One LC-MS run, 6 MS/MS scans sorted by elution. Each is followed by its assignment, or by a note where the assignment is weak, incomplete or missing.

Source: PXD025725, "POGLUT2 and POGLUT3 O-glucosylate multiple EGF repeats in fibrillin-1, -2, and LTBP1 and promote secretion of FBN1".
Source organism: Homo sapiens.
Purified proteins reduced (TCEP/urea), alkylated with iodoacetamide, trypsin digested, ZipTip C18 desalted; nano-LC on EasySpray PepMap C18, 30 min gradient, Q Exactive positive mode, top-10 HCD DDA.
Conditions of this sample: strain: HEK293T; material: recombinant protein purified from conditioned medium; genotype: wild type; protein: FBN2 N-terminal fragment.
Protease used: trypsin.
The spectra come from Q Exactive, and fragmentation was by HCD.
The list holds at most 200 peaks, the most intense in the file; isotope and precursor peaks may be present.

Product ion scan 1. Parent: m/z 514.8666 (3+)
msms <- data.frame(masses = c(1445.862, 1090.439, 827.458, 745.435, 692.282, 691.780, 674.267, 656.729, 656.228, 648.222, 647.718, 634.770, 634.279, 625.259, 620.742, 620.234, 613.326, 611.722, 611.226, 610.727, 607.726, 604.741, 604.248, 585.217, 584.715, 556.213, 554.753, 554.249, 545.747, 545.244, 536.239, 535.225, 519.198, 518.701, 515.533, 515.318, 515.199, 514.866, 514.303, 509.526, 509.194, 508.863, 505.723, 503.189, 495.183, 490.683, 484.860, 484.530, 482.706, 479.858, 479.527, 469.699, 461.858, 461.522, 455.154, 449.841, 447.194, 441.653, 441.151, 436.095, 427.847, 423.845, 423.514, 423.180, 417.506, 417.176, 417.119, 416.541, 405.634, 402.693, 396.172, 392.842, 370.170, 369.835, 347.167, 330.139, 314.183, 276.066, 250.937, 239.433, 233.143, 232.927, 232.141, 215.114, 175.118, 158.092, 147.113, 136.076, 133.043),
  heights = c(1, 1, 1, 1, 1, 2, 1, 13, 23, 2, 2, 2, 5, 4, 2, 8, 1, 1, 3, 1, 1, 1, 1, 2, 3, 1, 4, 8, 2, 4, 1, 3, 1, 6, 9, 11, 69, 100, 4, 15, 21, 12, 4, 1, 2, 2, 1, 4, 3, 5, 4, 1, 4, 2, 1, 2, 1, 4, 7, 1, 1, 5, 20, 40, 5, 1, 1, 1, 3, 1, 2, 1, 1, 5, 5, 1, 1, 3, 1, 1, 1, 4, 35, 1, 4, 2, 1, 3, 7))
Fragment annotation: none made
Best candidate: not identified

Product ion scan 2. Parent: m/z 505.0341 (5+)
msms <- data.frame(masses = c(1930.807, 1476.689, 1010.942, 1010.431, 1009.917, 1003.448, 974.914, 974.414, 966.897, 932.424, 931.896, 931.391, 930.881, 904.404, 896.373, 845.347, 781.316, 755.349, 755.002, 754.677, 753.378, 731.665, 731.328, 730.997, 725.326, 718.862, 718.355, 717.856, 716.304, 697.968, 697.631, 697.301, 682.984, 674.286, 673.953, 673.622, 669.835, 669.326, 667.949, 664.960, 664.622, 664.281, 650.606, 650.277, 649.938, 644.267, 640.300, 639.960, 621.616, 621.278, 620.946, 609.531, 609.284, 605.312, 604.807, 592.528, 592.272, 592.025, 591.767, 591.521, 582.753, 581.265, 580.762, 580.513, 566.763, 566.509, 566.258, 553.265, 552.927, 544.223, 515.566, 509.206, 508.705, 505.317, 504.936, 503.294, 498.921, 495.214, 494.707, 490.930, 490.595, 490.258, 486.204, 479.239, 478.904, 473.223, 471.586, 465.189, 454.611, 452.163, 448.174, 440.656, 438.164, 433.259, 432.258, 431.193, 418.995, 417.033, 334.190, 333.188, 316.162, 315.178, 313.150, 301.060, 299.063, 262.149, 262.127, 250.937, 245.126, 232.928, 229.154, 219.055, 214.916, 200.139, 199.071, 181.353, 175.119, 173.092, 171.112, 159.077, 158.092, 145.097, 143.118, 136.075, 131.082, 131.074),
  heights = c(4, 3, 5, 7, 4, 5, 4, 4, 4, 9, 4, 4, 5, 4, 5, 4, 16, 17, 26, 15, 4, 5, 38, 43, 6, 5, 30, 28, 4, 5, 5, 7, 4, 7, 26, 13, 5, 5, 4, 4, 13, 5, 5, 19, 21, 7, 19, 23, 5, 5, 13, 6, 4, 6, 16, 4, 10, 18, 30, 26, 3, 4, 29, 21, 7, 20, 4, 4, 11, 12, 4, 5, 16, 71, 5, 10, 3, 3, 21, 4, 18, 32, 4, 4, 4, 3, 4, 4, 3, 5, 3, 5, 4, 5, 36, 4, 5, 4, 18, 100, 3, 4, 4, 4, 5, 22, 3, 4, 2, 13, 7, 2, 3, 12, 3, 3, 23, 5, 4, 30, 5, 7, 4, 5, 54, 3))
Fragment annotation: none made
Best candidate: not identified

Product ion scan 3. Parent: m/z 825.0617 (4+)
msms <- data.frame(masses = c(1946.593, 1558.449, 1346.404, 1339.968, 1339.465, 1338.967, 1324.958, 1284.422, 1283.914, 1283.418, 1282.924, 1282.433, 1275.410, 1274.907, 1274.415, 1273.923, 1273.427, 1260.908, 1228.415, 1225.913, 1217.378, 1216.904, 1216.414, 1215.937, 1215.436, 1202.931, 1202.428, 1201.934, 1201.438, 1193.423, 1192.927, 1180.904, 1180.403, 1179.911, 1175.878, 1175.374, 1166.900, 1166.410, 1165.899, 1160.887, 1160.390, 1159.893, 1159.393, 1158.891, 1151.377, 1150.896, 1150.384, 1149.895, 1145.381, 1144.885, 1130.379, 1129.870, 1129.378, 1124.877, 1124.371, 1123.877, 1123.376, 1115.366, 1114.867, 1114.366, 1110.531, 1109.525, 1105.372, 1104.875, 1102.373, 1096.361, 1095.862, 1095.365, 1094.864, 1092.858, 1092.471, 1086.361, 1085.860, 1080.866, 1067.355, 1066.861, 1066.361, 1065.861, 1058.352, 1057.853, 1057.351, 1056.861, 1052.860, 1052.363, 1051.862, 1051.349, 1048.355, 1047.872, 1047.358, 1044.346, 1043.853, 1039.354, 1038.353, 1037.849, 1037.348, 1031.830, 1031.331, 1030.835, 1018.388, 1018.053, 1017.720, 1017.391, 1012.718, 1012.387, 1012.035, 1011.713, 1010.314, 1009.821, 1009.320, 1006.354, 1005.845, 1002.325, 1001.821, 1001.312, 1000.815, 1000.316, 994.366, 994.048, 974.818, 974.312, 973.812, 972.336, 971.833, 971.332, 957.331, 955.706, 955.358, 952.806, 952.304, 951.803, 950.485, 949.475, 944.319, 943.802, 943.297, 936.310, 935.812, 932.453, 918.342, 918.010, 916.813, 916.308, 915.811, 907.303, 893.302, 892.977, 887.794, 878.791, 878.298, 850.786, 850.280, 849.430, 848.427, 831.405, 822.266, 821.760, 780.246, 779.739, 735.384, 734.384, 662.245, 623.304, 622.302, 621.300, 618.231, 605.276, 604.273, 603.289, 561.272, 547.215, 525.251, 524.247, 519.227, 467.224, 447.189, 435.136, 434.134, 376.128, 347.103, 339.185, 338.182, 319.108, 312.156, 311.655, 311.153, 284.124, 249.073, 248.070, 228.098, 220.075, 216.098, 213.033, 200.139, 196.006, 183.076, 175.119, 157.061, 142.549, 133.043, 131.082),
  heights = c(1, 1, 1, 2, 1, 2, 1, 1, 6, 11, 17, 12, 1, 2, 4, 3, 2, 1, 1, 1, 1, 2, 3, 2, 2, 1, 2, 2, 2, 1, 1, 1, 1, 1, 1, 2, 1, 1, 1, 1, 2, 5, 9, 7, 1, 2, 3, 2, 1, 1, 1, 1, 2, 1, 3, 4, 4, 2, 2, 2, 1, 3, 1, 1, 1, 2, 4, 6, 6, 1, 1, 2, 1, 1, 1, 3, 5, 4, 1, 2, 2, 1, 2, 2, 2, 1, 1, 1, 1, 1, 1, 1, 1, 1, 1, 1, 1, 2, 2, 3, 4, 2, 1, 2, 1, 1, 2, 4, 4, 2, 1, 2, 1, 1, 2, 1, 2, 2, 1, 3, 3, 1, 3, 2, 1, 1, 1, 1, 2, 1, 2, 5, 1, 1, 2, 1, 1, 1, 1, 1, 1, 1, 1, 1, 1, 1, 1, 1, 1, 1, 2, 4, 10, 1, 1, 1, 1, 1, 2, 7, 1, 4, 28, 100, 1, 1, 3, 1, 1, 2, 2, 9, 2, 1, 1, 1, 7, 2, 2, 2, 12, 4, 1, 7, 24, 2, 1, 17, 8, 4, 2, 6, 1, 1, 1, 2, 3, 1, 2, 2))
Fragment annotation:
- Imm-C(cam), 133.043
- y1, 175.119
- internal-TN, 216.098
- a2, 220.075
- b2, 248.070
- b2 13C, 249.073
- internal-PGE, 284.124
- y5^2, 311.153
- y5^2 13C, 311.655
- y5^2 13C2, 312.156
- b3, 319.108
- y2, 338.182
- y2 13C, 339.185
- internal-C[Carbamidomethyl]AD, 347.103
- internal-C[Carbamidomethyl]TN, 376.128
- b4, 434.134
- b4 13C, 435.136
- internal-PGEY, 447.189
- y3, 467.224
- a5, 519.227
- y4, 524.247
- y4 13C, 525.251
- b5, 547.215
- y5-H2O, 603.289
- y5-NH3, 604.273
- y5-NH3 13C, 605.276
- y5, 621.300
- y5 13C, 622.302
- y5 13C2, 623.304
- b6, 662.245
- y6, 734.384
- y6 13C, 735.384
- y7-NH3, 831.405
- y7, 848.427
- y7 13C, 849.430
- y8-NH3, 932.453
- y8, 949.475
- y8 13C, 950.485
- y9-NH3, 1092.471
- b11, 1346.404
Best candidate: SC[Carbamidomethyl]ADIDEC[Carbamidomethyl]ENNPDIC[Carbamidomethyl]DGGQC[Carbamidomethyl]TNIPGEYR and a calcium ion in place of two protons (+37.947 Da), position not fixed by the fragments 0.90
Source protein: Fibrillin-2 (FBN2, P35556)

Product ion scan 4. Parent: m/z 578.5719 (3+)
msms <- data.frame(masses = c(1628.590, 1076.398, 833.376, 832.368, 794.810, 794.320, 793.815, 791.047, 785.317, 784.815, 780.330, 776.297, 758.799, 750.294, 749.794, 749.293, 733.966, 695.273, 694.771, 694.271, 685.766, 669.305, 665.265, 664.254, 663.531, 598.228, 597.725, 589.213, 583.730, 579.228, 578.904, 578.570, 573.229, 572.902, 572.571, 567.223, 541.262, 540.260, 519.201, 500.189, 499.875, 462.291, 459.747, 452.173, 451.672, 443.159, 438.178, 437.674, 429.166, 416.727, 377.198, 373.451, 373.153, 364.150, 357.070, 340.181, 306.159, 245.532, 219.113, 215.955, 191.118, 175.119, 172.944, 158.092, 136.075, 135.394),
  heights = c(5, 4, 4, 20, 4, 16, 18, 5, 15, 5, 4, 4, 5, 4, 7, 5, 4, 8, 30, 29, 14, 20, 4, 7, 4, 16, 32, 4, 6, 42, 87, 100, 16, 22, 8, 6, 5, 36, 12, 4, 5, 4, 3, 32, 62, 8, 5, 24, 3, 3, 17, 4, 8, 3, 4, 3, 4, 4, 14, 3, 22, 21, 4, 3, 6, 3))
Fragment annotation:
- Imm-Y, 136.075
- y1-NH3, 158.092
- y1, 175.119
- a2, 191.118
- b2, 219.113
- y2, 306.159
- internal-EYA, 364.150
- y3, 377.198
- y7^2, 500.189
- y4, 540.260
- y4 13C, 541.262
- p-H2O^3, 572.571
- p-NH3^3, 572.902
- p^3, 578.570
- p^3 13C, 578.904
- y5, 669.305
- y11-NH3^2, 685.766
- y11^2, 694.271
- y11^2 13C, 694.771
- y11^2 13C2, 695.273
- y12-H2O^2, 749.293
- y12-NH3^2, 749.794
- y12-NH3^2 13C, 750.294
- y13-H2O^2, 784.815
- y13^2, 793.815
- y13^2 13C, 794.320
- y6, 832.368
- y6 13C, 833.376
Best candidate: FAQPGSFEYEYAMR and a calcium ion in place of two protons (+37.947 Da), position not fixed by the fragments 0.90
Source protein: Non-POU domain-containing octamer-binding protein (NONO, Q15233)

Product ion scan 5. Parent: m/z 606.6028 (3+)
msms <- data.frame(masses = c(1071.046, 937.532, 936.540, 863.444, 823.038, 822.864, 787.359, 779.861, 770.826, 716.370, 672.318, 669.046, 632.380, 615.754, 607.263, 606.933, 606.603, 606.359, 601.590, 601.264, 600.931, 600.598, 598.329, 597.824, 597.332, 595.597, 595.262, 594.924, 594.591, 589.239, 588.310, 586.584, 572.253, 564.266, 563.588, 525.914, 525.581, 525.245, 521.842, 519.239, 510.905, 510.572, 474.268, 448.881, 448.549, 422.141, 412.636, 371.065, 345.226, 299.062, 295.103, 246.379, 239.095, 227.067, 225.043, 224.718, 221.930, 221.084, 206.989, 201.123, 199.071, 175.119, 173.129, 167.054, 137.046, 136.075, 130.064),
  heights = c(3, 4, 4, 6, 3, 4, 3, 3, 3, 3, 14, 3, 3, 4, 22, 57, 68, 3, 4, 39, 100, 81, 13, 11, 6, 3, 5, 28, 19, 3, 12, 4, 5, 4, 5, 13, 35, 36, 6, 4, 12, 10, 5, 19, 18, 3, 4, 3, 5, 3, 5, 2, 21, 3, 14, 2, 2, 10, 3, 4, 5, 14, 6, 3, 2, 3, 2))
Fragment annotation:
- internal-SL-CO, 173.129
- y1, 175.119
- internal-SL, 201.123
- b2-H2O, 227.067
- y3, 345.226
- y4, 474.268
- y13^3, 525.245
- y13^3 13C, 525.581
- y13^3 13C2, 525.914
- y14^3, 563.588
- y5, 588.310
- p-H2O^3, 600.598
- p-NH3^3, 600.931
- p-NH3^3 13C, 601.264
- p^3, 606.603
- p^3 13C, 606.933
- p^3 13C2, 607.263
- y11^2, 672.318
- y6, 716.370
- y13^2, 787.359
- y7, 863.444
Best candidate: EDTESLEIFQNEVAR with a calcium ion in place of two protons (+37.947 Da) (unlocalised) 0.75 / another sequence or form 0.25

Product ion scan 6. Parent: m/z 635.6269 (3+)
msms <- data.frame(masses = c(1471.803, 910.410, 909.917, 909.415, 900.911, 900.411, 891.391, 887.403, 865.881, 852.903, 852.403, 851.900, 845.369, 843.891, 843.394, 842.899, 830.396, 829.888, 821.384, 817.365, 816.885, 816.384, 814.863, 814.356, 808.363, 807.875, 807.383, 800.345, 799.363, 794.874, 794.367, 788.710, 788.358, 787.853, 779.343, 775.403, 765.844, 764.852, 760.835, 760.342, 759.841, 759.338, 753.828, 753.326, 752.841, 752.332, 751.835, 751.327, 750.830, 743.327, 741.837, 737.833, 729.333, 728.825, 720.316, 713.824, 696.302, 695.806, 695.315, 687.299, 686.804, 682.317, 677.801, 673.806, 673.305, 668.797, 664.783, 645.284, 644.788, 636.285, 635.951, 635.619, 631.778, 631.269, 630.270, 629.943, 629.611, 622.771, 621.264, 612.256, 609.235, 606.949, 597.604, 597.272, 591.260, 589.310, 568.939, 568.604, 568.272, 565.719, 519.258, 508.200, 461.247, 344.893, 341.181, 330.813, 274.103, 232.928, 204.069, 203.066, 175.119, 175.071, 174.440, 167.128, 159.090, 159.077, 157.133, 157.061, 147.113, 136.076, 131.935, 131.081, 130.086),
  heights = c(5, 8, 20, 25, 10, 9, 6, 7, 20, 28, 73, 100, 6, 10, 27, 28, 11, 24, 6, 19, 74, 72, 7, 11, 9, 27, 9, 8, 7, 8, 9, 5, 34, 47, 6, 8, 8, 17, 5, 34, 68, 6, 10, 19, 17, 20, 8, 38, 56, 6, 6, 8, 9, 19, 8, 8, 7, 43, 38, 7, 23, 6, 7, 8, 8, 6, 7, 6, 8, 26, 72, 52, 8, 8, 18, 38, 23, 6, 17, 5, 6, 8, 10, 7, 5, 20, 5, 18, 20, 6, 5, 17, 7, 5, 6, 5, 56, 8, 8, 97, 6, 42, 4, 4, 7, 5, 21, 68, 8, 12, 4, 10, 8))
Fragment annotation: none made
Best candidate: not identified